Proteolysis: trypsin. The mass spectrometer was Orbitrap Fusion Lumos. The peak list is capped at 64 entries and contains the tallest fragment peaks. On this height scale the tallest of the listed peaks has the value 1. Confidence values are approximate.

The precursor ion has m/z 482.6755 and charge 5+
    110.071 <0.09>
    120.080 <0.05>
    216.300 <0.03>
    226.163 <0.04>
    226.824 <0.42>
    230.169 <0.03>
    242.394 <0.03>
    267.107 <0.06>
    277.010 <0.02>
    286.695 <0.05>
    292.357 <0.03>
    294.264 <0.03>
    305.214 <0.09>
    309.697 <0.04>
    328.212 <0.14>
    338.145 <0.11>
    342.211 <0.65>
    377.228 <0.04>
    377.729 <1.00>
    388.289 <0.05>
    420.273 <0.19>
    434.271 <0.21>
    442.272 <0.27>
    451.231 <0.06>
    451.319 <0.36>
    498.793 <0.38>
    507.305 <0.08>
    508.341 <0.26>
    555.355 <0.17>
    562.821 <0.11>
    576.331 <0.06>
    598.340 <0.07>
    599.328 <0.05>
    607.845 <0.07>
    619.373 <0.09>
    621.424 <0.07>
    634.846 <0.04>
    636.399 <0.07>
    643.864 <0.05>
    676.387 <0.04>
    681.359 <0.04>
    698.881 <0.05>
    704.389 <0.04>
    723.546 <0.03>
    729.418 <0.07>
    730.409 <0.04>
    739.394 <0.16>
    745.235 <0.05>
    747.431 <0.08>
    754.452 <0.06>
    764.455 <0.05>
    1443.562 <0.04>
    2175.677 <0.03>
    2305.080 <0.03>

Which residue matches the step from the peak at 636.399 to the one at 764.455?
Measured gap 128.056 versus residue mass 128.059: a match to glutamine (Q).

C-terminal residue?
The residue is lysine (K).

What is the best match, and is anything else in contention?
* (tmtpro)-HLQALEQAAEHLQQGK(tmtpro), 99%

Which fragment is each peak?
110.071 (immonium H); 226.163 (y1^2); 267.107 (int. EH); 305.214 (cleaved tag); 338.145 (int. AEH); 342.211 (b3^2); 377.729 (b4^2); 434.271 (b5^2); 442.272 (b1); 451.231 (int. AEHL); 451.319 (y1); 498.793 (b6^2); 508.341 (y2); 555.355 (b2); 562.821 (b7^2); 598.340 (b8^2); 599.328 (y8-17^2); 607.845 (y8^2); 619.373 (y3-17); 634.846 (y9-17^2); 636.399 (y3); 698.881 (y10-17^2); 747.431 (y4-17); 754.452 (b4); 764.455 (y4)

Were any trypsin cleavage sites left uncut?
Count: 0.